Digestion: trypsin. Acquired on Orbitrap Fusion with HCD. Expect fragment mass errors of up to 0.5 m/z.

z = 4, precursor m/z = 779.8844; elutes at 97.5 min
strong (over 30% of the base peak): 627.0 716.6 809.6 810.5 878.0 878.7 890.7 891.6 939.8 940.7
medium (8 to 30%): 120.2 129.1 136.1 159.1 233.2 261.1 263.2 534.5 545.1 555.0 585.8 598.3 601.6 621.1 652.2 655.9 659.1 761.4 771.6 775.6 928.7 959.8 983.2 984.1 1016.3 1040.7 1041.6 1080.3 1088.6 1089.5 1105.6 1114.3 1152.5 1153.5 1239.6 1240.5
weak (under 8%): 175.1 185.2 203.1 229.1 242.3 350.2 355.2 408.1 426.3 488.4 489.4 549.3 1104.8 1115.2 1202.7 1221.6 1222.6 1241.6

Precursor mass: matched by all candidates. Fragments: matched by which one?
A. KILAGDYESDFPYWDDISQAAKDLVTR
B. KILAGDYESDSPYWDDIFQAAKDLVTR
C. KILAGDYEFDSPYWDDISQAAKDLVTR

Option C.

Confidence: almost certain, 99%
Assigned peaks: imm F at 120.2; imm Y at 136.1; imm W at 159.1; y1+ at 175.1; b3+ at 355.2; b4+ at 426.3; y4+ at 488.4; y10++ at 545.1; b6+ at 598.3; y11++ at 601.6; y16+++ at 627.0; y17+++ at 655.9; y12++ at 659.1; y13++ at 716.6; b7+ at 761.4; parent-H2O++++ at 775.6; y14++ at 809.6; y22+++ at 878.7; y15++ or b8+ at 890.7; y16++ at 939.8; y17++ at 983.2; y18++ at 1040.7; y10+ at 1088.6; y19++ at 1114.3; b10+ at 1152.5; b10+ M+1 at 1153.5; b11-H2O+ at 1221.6; b11+ at 1239.6; b11+ M+1 at 1240.5